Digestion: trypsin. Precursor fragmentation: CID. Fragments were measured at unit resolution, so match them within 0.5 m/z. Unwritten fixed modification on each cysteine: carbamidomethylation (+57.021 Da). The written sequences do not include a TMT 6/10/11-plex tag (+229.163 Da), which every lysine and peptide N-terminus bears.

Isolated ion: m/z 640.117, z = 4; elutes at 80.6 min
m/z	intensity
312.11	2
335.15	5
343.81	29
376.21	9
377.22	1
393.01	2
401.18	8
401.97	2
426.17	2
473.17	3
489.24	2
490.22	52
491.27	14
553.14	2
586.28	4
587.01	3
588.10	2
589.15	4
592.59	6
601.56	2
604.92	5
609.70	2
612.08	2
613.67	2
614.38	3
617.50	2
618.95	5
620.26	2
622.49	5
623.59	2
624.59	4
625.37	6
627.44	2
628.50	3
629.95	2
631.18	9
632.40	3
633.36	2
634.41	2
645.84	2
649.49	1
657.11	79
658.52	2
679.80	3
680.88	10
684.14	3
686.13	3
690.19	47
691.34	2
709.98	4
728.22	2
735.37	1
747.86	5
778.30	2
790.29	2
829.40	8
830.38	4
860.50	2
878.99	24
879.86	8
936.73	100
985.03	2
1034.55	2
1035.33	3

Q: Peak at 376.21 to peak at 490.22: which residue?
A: The two peaks differ by 114.01; this matches asparagine (N), residue mass 114.04.

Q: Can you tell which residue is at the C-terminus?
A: That is lysine (K).

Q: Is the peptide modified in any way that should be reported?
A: No, nothing to report.

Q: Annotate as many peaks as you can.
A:
376.21	y1 +K
490.22	y2 +N
343.81	y4++ +PV
747.86	b11++
829.40	b12++ +Y
878.99	b13++ +V
936.73	b14++ +D
1034.55	b16++ +PV
473.17	y2-NH3
377.22	y1 iso1
491.27	y2 iso1

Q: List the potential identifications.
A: QLLLTEGPHLYYVDPVNK
Match confidence: 99%

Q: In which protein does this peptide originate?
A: 3-phosphoinositide-dependent protein kinase 1 (Pdpk1, Q9Z2A0), residues 478 to 495; it is shared, with other genes numbering 1.

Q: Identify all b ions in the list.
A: b11, b12, b13, b14 and b16.

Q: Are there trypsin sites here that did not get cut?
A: There are none.

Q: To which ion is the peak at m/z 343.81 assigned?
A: The signal at m/z 343.81 corresponds to y4++, namely the last 4 residues (PVNK), charge 2+.